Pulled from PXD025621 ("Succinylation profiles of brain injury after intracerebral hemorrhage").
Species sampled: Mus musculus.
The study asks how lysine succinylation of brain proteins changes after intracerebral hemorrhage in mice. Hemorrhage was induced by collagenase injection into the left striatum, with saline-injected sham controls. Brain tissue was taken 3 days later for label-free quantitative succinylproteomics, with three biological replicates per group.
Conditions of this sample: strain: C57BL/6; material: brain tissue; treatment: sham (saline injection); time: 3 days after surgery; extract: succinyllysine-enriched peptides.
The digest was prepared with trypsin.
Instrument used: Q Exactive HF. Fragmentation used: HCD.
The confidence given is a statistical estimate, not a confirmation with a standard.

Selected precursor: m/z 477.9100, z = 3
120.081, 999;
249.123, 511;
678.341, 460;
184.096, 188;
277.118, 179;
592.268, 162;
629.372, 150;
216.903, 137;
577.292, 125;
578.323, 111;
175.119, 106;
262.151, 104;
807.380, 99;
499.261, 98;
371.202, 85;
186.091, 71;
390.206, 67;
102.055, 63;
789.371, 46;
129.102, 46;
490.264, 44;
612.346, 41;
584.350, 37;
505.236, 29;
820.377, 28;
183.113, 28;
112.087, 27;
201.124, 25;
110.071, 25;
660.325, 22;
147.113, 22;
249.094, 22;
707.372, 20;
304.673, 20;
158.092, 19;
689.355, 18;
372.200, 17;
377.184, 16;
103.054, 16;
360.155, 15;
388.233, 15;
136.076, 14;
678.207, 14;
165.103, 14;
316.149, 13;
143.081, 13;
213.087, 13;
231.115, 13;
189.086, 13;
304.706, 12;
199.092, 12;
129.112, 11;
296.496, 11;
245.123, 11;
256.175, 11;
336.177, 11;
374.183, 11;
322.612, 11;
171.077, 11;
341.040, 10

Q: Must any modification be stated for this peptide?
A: Yes, the peptide has succinylation on K6.

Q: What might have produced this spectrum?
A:
#1 RVDQLK[Succinyl]SDQSR | 0.99

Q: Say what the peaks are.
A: 175.119 y1, 262.151 y2, 390.206 y3, 505.236 y4, 592.268 y5, 820.377 y6, 256.175 b2, 371.202 b3, 499.261 b4, 612.346 b5, 158.092 y1-NH3, 245.123 y2-NH3, 372.200 y3-H2O, 120.081 b2-NH3++, 129.112 a1, 584.350 a5, 112.087 imm. R-NH3

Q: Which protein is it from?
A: Keratin, type II cytoskeletal 1 (KRT1, P04264, Homo sapiens), residues 241 to 251.

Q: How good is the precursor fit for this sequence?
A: The m/z should be 477.9111 in theory, so the error is -2.2 ppm.

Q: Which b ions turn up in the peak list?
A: b2, b3, b4 and b5.